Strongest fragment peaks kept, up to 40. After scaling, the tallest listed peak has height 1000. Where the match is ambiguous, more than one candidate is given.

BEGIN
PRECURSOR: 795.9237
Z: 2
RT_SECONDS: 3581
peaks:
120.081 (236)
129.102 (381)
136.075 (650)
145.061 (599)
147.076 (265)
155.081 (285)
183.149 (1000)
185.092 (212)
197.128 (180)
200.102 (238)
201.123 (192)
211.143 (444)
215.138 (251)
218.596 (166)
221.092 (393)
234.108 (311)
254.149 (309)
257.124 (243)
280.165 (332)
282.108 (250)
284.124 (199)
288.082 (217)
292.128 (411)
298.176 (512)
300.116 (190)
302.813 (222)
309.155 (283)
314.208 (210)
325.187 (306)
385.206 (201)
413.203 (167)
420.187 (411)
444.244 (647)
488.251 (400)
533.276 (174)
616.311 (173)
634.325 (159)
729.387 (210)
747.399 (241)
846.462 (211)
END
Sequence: YGAQITLVVDSPISGA (low, 50%); else YGAQITIVVDSPISGA (low, 50%)
Ions assigned for the leading candidate:
  136.075 immonium Y
  147.076 y2+
  221.092 b2+
  234.108 y3+
  257.124 internal GAQ
  280.165 internal SPI-H2O
  282.108 internal DSP-H2O
  292.128 b3+
  298.176 internal SPI
  300.116 internal DSP
  314.208 internal TLV
  385.206 internal SPIS
  413.203 internal DSPI
  420.187 b4+
  444.244 y5+
  533.276 b5+
  616.311 b6-H2O+
  634.325 b6+
  729.387 b7-H2O+
  747.399 b7+
  846.462 b8+

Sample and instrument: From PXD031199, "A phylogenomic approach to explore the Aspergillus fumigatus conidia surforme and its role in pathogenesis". Digestion enzyme: trypsin. The experiment used Q Exactive HF as its mass spectrometer.